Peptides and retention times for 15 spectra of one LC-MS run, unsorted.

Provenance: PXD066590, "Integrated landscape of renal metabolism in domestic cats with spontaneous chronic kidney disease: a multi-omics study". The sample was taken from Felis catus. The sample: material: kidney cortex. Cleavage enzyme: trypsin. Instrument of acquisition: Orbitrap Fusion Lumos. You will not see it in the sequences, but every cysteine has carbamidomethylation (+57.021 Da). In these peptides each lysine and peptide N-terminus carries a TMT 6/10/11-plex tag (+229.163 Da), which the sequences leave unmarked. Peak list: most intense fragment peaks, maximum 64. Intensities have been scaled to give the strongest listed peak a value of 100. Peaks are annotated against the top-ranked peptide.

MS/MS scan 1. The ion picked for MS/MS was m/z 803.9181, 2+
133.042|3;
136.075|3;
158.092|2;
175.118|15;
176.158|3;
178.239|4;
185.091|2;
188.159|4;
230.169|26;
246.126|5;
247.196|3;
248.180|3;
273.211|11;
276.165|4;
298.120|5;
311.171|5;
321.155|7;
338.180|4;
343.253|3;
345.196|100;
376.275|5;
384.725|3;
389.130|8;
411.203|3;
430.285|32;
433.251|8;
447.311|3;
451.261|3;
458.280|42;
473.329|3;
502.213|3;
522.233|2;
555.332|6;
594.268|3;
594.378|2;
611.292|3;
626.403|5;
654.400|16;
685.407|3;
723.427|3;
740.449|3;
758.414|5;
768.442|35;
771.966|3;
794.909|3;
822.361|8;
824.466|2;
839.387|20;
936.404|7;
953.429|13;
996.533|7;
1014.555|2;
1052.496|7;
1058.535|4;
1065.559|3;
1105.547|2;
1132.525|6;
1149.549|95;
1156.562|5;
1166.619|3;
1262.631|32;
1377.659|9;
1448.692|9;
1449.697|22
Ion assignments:
ion	m/z
y1 +R	175.118
y2 +Y	338.180
y3 +I	451.261
y4 +C	611.292
y6 +PM	839.387
y7 +N	953.429
y8 +V	1052.496
y9 +P	1149.549
y10 +I	1262.631
b1 +D	345.196
b2 +I	458.280
b3 +P	555.332
b4 +V	654.400
b5 +N	768.442
b7 +PM	996.533
b8 +C	1156.562
y1-NH3	158.092
y2-NH3	321.155
y3-H2O	433.251
y4-NH3	594.268
y6-NH3	822.361
y7-NH3	936.404
y9-NH3	1132.525
a2	430.285
a4	626.403
a5	740.449
prec-H2O++	794.909
internal PVN	311.171
internal PMC	389.130
internal PMCI	502.213
C(cam) immonium	133.042
Y immonium	136.075
whole tag	230.169
Peptide call: DIPVNPMCIYR - 99%
RT: 123.4 min

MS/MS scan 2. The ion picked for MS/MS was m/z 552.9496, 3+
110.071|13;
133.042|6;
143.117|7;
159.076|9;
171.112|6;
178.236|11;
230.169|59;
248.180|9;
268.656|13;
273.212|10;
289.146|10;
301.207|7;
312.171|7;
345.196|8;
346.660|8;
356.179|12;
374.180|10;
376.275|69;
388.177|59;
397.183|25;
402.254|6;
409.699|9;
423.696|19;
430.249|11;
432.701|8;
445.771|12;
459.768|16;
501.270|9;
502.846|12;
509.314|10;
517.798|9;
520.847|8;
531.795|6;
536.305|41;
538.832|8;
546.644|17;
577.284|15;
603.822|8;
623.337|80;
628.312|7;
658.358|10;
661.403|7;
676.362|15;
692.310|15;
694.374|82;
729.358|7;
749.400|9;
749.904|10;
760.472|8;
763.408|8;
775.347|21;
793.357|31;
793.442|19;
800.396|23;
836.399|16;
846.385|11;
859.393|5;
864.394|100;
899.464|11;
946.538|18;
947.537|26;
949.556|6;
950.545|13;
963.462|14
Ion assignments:
ion	m/z
y1 +K	376.275
y2 +C	536.305
y2++	268.656
y3 +S	623.337
y3++	312.171
y4 +A	694.374
y5 +V	793.442
b1 +A	301.207
b2 +E	430.249
b3 +M[Oxidation]	577.284
b4 +D	692.310
b5 +T	793.357
b6 +A	864.394
b7 +V	963.462
y4-H2O	676.362
b4-CH4SO	628.312
b5-CH4SO	729.358
b5-H2O	775.347
b6-CH4SO	800.396
b6-H2O	846.385
b7-CH4SO	899.464
a1	273.212
a2	402.254
a6	836.399
internal AV-CO	143.117
internal AS	159.076
internal AV	171.112
C(cam) immonium	133.042
whole tag	230.169
Peptide call: AEM[Oxidation]DTAVASCK - 99%
RT: 29.7 min

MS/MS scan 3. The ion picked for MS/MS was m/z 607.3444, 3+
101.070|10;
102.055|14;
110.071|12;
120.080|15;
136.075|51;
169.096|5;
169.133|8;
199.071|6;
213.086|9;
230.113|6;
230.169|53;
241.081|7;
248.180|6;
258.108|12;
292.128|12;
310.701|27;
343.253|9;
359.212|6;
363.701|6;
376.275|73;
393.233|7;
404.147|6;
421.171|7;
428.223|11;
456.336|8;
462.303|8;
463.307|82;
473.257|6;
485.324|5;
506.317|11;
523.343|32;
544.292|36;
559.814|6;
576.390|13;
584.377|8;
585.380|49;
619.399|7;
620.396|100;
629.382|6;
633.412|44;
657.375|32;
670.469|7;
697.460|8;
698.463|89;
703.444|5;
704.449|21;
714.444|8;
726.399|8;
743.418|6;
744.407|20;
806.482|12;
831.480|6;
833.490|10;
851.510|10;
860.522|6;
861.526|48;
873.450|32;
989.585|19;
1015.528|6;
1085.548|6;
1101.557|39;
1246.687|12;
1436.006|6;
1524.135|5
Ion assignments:
ion	m/z
y1 +K	376.275
y2 +F	523.343
y3 +P	620.396
y3++	310.701
b1 +E	359.212
b2 +N	473.257
b3 +A	544.292
b4 +L	657.375
b5 +S	744.407
b6 +E	873.450
b8 +LD	1101.557
y2-NH3	506.317
b5-H2O	726.399
a4	629.382
E immonium	102.055
F immonium	120.080
whole tag	230.169
Peptide call: ENALSELDVPFK - 99%
Further peaks fit a co-eluting peptide: LIELYQEAGISK, charge 3, m/z 608.03; its peaks: b2 456.336, y2 463.307, y3 576.390, b3 585.380, y4 633.412, b4 698.463, y5 704.449, y6 833.490, b5 861.526, b6 989.585, b9 1246.687
RT: 138.0 min

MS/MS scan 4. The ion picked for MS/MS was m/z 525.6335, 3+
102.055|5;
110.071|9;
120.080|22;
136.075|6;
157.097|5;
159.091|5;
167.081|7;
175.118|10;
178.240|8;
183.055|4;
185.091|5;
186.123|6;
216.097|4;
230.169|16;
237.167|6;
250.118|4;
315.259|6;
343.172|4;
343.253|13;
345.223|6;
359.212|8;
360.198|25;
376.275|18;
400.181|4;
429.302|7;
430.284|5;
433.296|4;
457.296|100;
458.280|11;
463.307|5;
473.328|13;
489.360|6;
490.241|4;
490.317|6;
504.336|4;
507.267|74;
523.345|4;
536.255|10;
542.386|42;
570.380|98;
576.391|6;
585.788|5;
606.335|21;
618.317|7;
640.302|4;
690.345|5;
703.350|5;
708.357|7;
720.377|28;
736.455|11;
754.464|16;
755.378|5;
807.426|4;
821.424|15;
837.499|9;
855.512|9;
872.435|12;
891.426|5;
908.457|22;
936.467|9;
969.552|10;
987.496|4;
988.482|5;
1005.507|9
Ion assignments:
ion	m/z
y1 +R	175.118
y3 +AN	360.198
y4 +F	507.267
y5 +V	606.335
y6 +N	720.377
y7 +T	821.424
y8 +S	908.457
y9 +P	1005.507
b1 +L	343.253
b2 +N	457.296
b3 +I	570.380
b5 +PS	754.464
b6 +T	855.512
b7 +N	969.552
y3-NH3	343.172
y4-NH3	490.241
y6-NH3	703.350
y8-NH3	891.426
y9-H2O	987.496
y9-NH3	988.482
b5-H2O	736.455
b6-H2O	837.499
a1	315.259
a2	429.302
a3	542.386
internal PS-CO	157.097
internal PS-H2O	167.081
internal PS	185.091
internal TN	216.097
internal PSTN	400.181
F immonium	120.080
whole tag	230.169
Peptide call: LNIPSTNVFANR - 99%
RT: 117.4 min

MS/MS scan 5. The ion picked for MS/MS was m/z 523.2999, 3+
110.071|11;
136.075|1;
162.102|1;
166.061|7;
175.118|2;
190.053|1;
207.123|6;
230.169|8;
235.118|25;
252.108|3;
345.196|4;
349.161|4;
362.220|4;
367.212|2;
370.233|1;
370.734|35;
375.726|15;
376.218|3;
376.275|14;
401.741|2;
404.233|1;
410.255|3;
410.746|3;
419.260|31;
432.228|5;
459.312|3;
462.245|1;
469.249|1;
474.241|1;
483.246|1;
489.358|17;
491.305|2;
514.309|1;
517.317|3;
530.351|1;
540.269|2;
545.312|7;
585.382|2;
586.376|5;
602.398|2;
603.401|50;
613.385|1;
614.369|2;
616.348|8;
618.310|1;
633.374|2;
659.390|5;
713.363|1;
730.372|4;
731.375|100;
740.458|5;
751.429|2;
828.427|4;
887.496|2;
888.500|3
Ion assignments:
ion	m/z
y1 +K	376.275
y2 +L	489.358
y3 +N	603.401
y4 +H	740.458
y4++	370.734
y5++ +P	419.260
b1 +D	345.196
b2 +S	432.228
b3 +I	545.312
b4 +A	616.348
b5 +D	731.375
b6 +P	828.427
b7++ +H	483.246
b8++ +N	540.269
y3-NH3	586.376
y4-NH3++	362.220
y5-NH3++	410.746
b5-H2O	713.363
b7-H2O++	474.241
a2	404.233
a3	517.317
internal PH-CO	207.123
internal PH	235.118
internal HN	252.108
internal PHN	349.161
internal PHNL	462.245
H immonium	110.071
whole tag	230.169
Peptide call: DSIADPHNLK - 99%
RT: 37.0 min

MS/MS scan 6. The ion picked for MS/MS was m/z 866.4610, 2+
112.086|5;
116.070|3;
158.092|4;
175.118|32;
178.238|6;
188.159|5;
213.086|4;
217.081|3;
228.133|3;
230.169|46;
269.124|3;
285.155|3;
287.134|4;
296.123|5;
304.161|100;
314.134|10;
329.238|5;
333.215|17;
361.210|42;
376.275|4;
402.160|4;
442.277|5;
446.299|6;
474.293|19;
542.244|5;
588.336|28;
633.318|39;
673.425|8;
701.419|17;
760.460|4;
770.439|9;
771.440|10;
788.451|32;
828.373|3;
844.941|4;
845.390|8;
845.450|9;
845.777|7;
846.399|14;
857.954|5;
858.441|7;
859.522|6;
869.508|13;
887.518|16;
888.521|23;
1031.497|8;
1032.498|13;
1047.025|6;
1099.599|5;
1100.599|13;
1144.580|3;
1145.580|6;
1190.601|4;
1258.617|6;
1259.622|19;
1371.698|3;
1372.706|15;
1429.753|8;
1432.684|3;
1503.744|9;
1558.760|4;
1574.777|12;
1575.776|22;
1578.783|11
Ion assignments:
ion	m/z
y1 +R	175.118
y2 +E	304.161
y5 +TID	633.318
y7 +PD	845.390
y9 +SV	1031.497
y10 +L	1144.580
y11 +N	1258.617
y12 +I	1371.698
b1 +M	361.210
b2 +I	474.293
b3 +N	588.336
b4 +L	701.419
b5 +S	788.451
b6 +V	887.518
b8 +PD	1099.599
y1-NH3	158.092
y2-NH3	287.134
y3-NH3	402.160
y7-NH3	828.373
b5-H2O	770.439
b6-H2O	869.508
a1	333.215
a2	446.299
a4	673.425
a5	760.460
a6	859.522
internal PD	213.086
internal DT	217.081
internal IN	228.133
internal PDT-H2O	296.123
internal PDT	314.134
internal PDTID	542.244
R-NH3 immonium	112.086
whole tag	230.169
Peptide call: MINLSVPDTIDER - 99%
RT: 130.1 min

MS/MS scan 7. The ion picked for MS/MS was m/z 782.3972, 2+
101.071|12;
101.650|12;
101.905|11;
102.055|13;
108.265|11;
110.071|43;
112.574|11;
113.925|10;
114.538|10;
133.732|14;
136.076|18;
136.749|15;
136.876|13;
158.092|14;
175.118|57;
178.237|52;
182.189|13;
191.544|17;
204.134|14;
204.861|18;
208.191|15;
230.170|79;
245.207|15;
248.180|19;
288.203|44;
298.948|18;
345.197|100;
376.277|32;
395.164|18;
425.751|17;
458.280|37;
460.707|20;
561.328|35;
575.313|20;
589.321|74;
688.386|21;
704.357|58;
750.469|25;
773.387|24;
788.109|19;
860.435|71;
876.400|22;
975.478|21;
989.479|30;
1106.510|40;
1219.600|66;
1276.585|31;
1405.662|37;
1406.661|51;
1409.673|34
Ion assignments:
ion	m/z
y1 +R	175.118
y2 +L	288.203
y5 +ASE	575.313
y6 +E	704.357
y8 +GD	876.400
y9 +V	975.478
y10 +M	1106.510
y11 +L	1219.600
b1 +D	345.197
b2 +L	458.280
b3 +M	589.321
b4 +V	688.386
b6 +GD	860.435
b7 +E	989.479
b10 +ASE	1276.585
y1-NH3	158.092
a3	561.328
prec-H2O++	773.387
E immonium	102.055
whole tag	230.170
Peptide call: DLMVGDEASELR - 99%
RT: 94.0 min

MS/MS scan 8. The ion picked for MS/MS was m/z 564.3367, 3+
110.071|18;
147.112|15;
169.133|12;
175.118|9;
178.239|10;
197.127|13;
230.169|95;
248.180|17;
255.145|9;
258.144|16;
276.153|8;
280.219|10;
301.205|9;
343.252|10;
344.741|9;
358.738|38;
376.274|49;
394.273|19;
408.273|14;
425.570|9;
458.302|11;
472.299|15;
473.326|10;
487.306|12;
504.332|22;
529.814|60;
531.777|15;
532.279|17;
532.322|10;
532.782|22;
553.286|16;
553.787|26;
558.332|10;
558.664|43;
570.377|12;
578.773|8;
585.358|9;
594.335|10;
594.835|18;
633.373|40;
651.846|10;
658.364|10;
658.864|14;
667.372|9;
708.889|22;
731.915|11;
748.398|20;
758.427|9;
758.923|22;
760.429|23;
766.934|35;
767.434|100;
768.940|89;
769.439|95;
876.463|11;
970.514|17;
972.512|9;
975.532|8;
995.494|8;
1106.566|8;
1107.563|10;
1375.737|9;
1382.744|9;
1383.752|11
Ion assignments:
ion	m/z
y1 +K	376.274
y2 +Q	504.332
y3 +E	633.373
y4 +D	748.398
y5 +Q	876.463
y6 +V	975.532
b2++ +KE	358.738
b3++ +V	408.273
b4++ +Q	472.299
b5++ +D	529.814
b6++ +E	594.335
b7++ +Q	658.364
y2-NH3	487.306
prec-H2O+++	558.332
prec-NH3+++	558.664
whole tag	230.169
b7++ isotope	658.864
Peptide call: KEVQDEQK - 99%
RT: 22.6 min

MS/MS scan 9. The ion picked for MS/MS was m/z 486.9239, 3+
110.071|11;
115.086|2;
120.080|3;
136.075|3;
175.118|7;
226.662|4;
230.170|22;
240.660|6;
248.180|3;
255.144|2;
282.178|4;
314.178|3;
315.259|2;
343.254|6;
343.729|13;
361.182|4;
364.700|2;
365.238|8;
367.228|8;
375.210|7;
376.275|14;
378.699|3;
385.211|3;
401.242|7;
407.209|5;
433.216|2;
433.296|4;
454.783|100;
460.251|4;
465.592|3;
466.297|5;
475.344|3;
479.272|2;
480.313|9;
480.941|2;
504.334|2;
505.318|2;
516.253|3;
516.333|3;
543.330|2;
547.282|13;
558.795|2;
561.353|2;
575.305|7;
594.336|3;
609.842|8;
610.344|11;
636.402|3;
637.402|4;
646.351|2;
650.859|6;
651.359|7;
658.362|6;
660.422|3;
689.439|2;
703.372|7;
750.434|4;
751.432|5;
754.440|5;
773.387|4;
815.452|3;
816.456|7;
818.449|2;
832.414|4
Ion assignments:
ion	m/z
y1 +R	175.118
y3 +GE	361.182
y4 +V	460.251
y5 +S	547.282
y6 +V	646.351
y7 +G	703.372
y8 +E	832.414
b1 +L	343.254
b2 +H	480.313
b2++	240.660
b3++ +M[Oxidation]	314.178
b4++ +E	378.699
b5++ +G	407.209
a1	315.259
prec-CH4SO+++	465.592
H immonium	110.071
whole tag	230.170
Peptide call: LHM[Oxidation]EGVSVGER - 99%
RT: 24.4 min

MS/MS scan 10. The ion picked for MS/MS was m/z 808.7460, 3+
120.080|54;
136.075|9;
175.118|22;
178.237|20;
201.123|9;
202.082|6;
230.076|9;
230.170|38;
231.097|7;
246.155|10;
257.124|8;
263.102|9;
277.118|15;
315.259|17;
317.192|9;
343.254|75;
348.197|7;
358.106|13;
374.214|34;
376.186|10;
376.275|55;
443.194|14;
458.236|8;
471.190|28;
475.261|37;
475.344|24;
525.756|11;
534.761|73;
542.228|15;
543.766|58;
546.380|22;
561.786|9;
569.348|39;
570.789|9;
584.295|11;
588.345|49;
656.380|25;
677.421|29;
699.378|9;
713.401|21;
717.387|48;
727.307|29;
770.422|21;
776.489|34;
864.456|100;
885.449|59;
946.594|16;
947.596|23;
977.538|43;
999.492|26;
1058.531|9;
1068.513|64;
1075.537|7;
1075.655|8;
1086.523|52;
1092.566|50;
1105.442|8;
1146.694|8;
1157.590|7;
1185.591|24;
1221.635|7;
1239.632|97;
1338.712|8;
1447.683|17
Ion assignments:
ion	m/z
y1 +R	175.118
y2 +A	246.155
y3 +A	317.192
y4 +G	374.214
y5 +T	475.261
y6 +L	588.345
y7 +E	717.387
y8 +F	864.456
y9 +I	977.538
y10 +D	1092.566
y11 +F	1239.632
y12 +V	1338.712
b1 +I	343.254
b3 +PE	569.348
b4 +S	656.380
b5 +G	713.401
b6 +G	770.422
b7 +D	885.449
b8 +N	999.492
b9 +S	1086.523
b10 +V	1185.591
b12 +FD	1447.683
y5-NH3	458.236
y7-H2O	699.378
y10-NH3	1075.537
b9-H2O	1068.513
a1	315.259
a9	1058.531
a10	1157.590
internal NS	202.082
internal DN	230.076
internal FD	263.102
internal FE	277.118
internal FDI	376.186
F immonium	120.080
whole tag	230.170
Peptide call: IPESGGDNSVFDIFELTGAAR - 99%
RT: 158.1 min

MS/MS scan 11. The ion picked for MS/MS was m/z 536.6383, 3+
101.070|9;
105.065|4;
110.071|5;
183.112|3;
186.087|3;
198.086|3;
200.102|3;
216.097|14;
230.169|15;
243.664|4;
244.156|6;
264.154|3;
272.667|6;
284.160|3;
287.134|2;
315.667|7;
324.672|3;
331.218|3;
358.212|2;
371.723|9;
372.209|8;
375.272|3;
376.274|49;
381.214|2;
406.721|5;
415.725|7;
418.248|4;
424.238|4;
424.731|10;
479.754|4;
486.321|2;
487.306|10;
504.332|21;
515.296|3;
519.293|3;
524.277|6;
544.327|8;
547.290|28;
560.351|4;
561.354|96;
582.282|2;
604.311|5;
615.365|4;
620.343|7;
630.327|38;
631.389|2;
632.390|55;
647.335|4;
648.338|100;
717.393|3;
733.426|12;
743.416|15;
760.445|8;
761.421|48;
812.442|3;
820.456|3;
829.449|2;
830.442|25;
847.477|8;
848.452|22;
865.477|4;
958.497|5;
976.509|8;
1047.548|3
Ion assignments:
ion	m/z
y1 +K	376.274
y2 +Q	504.332
y3 +G	561.354
y4 +A	632.390
y5 +Q	760.445
y6 +S	847.477
b1 +T	331.218
b2 +S	418.248
b3 +E	547.290
b4 +T	648.338
b5 +L	761.421
b6 +S	848.452
b7 +Q	976.509
b8 +A	1047.548
y2-H2O	486.321
y2-NH3	487.306
y2-NH3++	244.156
y3-NH3	544.327
y3-NH3++	272.667
y4-NH3	615.365
b4-H2O	630.327
b5-H2O	743.416
b6-H2O	830.442
b7-H2O	958.497
a3	519.293
a4	620.343
a5	733.426
a6	820.456
internal GQ	186.087
internal SQ-H2O	198.086
internal QA	200.102
internal SQ	216.097
internal SQA	287.134
Q immonium	101.070
whole tag	230.169
Peptide call: TSETLSQAGQK - 99%
RT: 28.9 min

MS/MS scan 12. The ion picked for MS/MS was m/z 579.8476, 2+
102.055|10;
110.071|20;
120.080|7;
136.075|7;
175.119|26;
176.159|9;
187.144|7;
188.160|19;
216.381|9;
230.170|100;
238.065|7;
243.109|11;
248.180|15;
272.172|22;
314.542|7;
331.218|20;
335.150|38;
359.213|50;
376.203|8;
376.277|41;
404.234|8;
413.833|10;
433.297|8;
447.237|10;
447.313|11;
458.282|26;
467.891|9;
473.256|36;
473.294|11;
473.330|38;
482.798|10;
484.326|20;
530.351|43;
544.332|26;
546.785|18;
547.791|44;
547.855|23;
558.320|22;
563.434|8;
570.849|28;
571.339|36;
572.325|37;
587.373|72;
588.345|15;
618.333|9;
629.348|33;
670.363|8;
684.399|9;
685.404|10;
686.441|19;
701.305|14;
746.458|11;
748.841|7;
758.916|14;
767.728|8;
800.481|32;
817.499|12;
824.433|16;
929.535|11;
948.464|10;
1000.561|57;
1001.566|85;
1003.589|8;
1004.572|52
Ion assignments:
ion	m/z
y1 +K	376.277
y2 +G	433.297
y3 +P	530.351
y4 +G	587.373
y5 +V	686.441
y6 +N	800.481
b1 +E	359.213
b2 +N	473.256
b3 +V	572.325
b4 +G	629.348
a1	331.218
a3	544.332
prec-H2O++	570.849
prec-NH3++	571.339
E immonium	102.055
whole tag	230.170
Peptide call: ENVGPGK - 99%
RT: 24.3 min

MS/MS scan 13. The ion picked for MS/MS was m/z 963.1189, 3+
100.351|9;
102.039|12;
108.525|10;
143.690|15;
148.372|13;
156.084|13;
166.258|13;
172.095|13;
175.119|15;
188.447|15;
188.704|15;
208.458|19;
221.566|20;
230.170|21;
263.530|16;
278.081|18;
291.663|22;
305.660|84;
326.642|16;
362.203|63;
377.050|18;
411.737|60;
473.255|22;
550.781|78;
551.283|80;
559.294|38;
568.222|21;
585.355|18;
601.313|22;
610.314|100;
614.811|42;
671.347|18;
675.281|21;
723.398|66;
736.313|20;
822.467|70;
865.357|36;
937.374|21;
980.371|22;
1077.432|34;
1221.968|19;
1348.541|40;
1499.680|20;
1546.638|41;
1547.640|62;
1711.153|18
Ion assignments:
ion	m/z
y1 +R	175.119
y6	736.313
y7 +E	865.357
y8 +D	980.371
y9 +P	1077.432
y12 +PSS	1348.541
y14 +PT	1546.638
b3 +EGG	473.255
b4 +H	610.314
b4++	305.660
b5 +I	723.398
b5++	362.203
b6 +V	822.467
b6++	411.737
b8++ +YD	550.781
b9++ +Q	614.811
b10++ +L	671.347
whole tag	230.170
b8++ isotope	551.283
y14 isotope	1547.640
Peptide call: EGGHIVYDQLPTPSSPDESESEER - 99%
RT: 69.7 min

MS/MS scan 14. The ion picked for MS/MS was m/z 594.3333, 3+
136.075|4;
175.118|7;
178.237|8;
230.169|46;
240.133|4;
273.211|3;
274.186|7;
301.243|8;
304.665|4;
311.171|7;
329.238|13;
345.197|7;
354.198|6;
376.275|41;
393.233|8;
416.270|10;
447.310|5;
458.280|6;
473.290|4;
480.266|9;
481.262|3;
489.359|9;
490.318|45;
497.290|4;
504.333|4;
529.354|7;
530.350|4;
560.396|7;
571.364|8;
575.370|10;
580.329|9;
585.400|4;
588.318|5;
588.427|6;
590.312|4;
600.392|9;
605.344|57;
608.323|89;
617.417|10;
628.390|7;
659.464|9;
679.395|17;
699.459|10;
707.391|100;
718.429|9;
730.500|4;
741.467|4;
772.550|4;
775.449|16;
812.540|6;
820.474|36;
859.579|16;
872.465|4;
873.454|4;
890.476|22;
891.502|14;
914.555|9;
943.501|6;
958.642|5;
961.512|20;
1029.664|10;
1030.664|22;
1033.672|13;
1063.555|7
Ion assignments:
ion	m/z
y1 +K	376.275
y2 +N	490.318
y3 +D	605.344
y4 +L	718.429
y5 +G	775.449
y6 +D	890.476
y7 +A	961.512
y7++	481.262
b1 +Y	393.233
b2 +S	480.266
b3 +Q	608.323
b4 +V	707.391
b5 +L	820.474
b8 +ADG	1063.555
y2-NH3	473.290
y3-NH3	588.318
y6-H2O	872.465
y6-NH3	873.454
y7-H2O	943.501
b3-H2O	590.312
a3	580.329
a4	679.395
Y immonium	136.075
whole tag	230.169
Peptide call: YSQVLADGLDNK - 99%
RT: 97.0 min

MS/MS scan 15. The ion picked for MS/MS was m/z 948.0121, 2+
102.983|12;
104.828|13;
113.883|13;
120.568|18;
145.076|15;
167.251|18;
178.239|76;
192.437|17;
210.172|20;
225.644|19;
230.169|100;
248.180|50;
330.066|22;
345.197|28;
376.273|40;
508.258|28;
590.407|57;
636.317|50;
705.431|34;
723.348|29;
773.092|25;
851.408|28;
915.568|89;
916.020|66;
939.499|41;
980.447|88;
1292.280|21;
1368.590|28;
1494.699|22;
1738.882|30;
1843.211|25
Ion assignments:
ion	m/z
y1 +K	376.273
y3 +LT	590.407
y4 +D	705.431
y6 +PL	915.568
b1 +D	345.197
b2 +Y	508.258
b3 +Q	636.317
b4 +S	723.348
b5 +Q	851.408
b6 +E	980.447
prec-NH3++	939.499
whole tag	230.169
Peptide call: DYQSQEPLDLTK - 99%
RT: 93.8 min